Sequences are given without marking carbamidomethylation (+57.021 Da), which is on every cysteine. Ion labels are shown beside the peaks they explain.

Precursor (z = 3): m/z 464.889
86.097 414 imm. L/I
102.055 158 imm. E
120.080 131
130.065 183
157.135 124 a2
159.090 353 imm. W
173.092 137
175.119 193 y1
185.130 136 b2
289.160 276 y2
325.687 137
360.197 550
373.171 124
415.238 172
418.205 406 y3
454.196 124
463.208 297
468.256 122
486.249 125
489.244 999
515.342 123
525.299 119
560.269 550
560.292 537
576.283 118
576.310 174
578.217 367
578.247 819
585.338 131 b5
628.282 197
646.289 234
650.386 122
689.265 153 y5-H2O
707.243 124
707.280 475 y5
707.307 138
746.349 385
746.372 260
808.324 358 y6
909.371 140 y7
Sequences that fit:
#1 IAIWTTECENR	confident
Chemical formula: C59H93N17O20S | Calculated monoisotopic mass: 1391.6503 Da | Explained intensity: 31% | Protein's organism: Homo sapiens | Observed mass: 1391.645 Da | Order not shown by the fragments: I1-A2, I3-W4, E7-C8

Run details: The material is from Homo sapiens. Peptides were produced with trypsin as the protease. Tandem mass spectra were obtained on TripleTOF 5600.